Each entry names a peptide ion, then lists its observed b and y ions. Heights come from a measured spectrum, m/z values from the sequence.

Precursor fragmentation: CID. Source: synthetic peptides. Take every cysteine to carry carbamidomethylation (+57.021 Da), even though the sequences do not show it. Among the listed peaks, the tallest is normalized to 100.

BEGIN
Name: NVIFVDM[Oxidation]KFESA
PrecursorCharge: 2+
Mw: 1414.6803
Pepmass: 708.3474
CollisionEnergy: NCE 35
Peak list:
214.1186: 3 <b(2)>
306.1296: 2 <y(3)>
327.2027: 13 <b(3)>
474.2711: 7 <b(4)>
482.2520: 5 <b(8)++>
545.2497: 2 <y(9)++>
555.7863: 19 <b(9)++>
573.3395: 15 <b(5)>
581.2930: 2 <y(5)>
601.7917: 14 <y(10)++>
620.3076: 100 <b(10)++>
651.3259: 1 <y(11)++>
663.8235: 67 <b(11)++>
688.3665: 3 <b(6)>
728.3284: 3 <y(6)>
835.4019: 3 <b(7)>
843.3553: 12 <y(7)>
942.4237: 9 <y(8)>
963.4968: 7 <b(8)>
1089.4921: 19 <y(9)>
1110.5652: 16 <b(9)>
1202.5762: 7 <y(10)>
1239.6078: 35 <b(10)>
END

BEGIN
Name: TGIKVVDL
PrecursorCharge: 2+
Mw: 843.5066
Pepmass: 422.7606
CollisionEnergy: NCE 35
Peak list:
132.1019: 20 <y(1)>
159.0764: 9 <b(2)>
200.6314: 9 <b(4)++>
247.1288: 65 <y(2)>
272.1605: 9 <b(3)>
299.6998: 1 <b(6)++>
343.7260: 8 <y(6)++>
346.1973: 7 <y(3)>
357.2133: 34 <b(7)++>
372.2367: 2 <y(7)++>
400.2554: 20 <b(4)>
445.2657: 3 <y(4)>
499.3239: 10 <b(5)>
573.3607: 31 <y(5)>
598.3923: 80 <b(6)>
686.4447: 24 <y(6)>
713.4192: 100 <b(7)>
743.4662: 5 <y(7)>
END

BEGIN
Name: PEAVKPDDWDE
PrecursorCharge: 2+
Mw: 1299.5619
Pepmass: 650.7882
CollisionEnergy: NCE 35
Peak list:
227.1026: 23 <b(2)>
263.0874: 9 <y(2)>
298.1397: 24 <b(3)>
311.6816: 6 <b(6)++>
369.1951: 20 <b(7)++>
397.2082: 33 <b(4)>
426.7085: 5 <b(8)++>
449.1667: 12 <y(3)>
452.6878: 6 <y(7)++>
502.2220: 3 <y(8)++>
519.7482: 17 <b(9)++>
525.3031: 27 <b(5)>
537.7405: 18 <y(9)++>
564.1936: 9 <y(4)>
577.2617: 100 <b(10)++>
602.2618: 18 <y(10)++>
622.3559: 35 <b(6)>
679.2206: 2 <y(5)>
737.3828: 15 <b(7)>
776.2733: 61 <y(6)>
852.4098: 21 <b(8)>
904.3683: 42 <y(7)>
1003.4367: 14 <y(8)>
1038.4891: 29 <b(9)>
1074.4739: 58 <y(9)>
1153.5160: 11 <b(10)>
1203.5165: 6 <y(10)>
END

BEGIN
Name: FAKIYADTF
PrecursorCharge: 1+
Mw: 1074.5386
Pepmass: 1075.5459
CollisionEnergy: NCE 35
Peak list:
347.2078: 7 <b(3)>
382.1609: 2 <y(3)>
453.1980: 2 <y(4)>
460.2918: 40 <b(4)>
616.2613: 7 <y(5)>
623.3552: 40 <b(5)>
694.3923: 56 <b(6)>
729.3454: 11 <y(6)>
809.4192: 88 <b(7)>
857.4404: 31 <y(7)>
910.4669: 100 <b(8)>
928.4775: 6 <y(8)>
END

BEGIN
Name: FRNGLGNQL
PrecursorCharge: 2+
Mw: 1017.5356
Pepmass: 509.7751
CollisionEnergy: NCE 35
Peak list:
260.1605: 7 <y(2)>
304.1768: 11 <b(2)>
374.2034: 4 <y(3)>
380.1985: 5 <b(7)++>
431.2249: 9 <y(4)>
436.2408: 100 <y(8)++>
444.2278: 94 <b(8)++>
475.2412: 8 <b(4)>
544.3090: 3 <y(5)>
588.3253: 37 <b(5)>
601.3304: 3 <y(6)>
645.3467: 12 <b(6)>
715.3734: 12 <y(7)>
759.3896: 20 <b(7)>
871.4744: 4 <y(8)>
887.4482: 6 <b(8)>
END

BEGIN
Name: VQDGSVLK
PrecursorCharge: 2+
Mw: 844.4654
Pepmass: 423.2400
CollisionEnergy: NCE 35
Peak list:
147.1128: 2 <y(1)>
228.1343: 29 <b(2)>
260.1969: 2 <y(2)>
343.1612: 6 <b(3)>
359.2653: 1 <y(3)>
373.7058: 15 <y(7)++>
400.1827: 2 <b(4)>
503.3188: 10 <y(5)>
618.3457: 100 <y(6)>
699.3672: 2 <b(7)>
746.4043: 10 <y(7)>
END

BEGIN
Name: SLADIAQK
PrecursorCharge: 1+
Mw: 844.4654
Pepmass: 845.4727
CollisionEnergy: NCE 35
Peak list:
272.1605: 6 <b(3)>
275.1714: 17 <y(2)>
346.2085: 80 <y(3)>
387.1874: 39 <b(4)>
459.2926: 100 <y(4)>
500.2715: 40 <b(5)>
571.3086: 44 <b(6)>
574.3195: 40 <y(5)>
645.3566: 48 <y(6)>
699.3672: 26 <b(7)>
758.4407: 3 <y(7)>
END